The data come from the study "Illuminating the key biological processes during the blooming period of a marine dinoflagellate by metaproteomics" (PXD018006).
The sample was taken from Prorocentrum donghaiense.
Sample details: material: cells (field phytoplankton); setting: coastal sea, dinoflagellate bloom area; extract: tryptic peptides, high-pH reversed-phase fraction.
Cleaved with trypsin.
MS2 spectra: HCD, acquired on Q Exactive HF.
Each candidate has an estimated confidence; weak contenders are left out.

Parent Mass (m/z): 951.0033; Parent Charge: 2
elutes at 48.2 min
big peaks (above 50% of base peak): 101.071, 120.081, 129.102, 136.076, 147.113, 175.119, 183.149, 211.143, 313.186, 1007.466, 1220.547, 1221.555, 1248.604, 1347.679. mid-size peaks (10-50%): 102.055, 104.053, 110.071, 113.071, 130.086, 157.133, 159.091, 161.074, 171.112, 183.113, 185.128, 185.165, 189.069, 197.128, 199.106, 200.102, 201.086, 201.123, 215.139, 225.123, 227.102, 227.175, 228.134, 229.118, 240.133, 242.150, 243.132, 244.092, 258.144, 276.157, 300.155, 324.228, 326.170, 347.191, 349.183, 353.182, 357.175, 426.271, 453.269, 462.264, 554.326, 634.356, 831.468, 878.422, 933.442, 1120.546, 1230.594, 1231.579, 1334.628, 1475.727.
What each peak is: y1 +R at 175.12, y3 +SS at 349.18, y4 +I at 462.26, y6 +TA at 634.36, y8 +ED at 878.42, y9 +E at 1007.47, y10 +I at 1120.55, y11 +Q at 1248.60, y12 +V at 1347.68, y13 +Q at 1475.73, b2 +IA at 185.13, b3 +Q at 313.19, b4 +L at 426.27, b5 +Q at 554.33, y11-H2O at 1230.59, y11-NH3 at 1231.58, a2 at 157.13, imm Q at 101.07, imm E at 102.06
Match: IAQLQVQIEEDTAISSR (99%)
Theoretical neutral mass: 1899.9902 Da
Intensity explained: 35%
Bond coverage: 12 of 16